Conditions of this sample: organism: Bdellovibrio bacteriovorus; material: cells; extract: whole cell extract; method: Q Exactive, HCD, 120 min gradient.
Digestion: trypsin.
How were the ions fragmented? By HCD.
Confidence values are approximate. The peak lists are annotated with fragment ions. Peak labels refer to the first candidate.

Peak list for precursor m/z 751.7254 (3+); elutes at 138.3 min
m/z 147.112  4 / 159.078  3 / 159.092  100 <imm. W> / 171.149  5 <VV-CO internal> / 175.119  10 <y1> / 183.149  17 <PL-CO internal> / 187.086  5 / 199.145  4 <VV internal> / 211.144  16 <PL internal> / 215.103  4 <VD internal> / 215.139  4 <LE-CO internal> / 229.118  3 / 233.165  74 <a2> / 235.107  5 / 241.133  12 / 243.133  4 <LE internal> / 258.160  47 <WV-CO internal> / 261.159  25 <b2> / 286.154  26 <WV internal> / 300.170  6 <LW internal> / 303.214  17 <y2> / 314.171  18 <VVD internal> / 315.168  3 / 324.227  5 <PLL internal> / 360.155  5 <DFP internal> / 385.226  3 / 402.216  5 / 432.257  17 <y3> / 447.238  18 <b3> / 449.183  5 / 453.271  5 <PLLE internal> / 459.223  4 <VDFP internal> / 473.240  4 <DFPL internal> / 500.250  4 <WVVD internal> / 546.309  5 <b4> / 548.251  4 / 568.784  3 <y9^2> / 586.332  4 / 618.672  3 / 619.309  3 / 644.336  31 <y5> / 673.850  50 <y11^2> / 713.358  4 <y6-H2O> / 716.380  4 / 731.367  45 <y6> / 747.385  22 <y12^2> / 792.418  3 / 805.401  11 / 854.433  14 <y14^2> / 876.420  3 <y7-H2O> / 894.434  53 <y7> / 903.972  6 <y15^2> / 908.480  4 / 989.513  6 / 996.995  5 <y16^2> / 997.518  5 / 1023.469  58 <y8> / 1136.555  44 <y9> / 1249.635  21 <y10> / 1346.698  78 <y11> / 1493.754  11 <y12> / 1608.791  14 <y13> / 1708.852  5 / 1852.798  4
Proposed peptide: FLWVVDFPLLEYSPDEKR (confidence 0.99)
Mods: none | Formula: C109H157N23O29 | Precursor mass error: +1.2 ppm | Explained intensity: 89% | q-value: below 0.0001 | From protein: Aspartate--tRNA(Asp/Asn) ligase (aspS, Q6MI59) | Location: 467-484 | Neutral mass: 2252.154 Da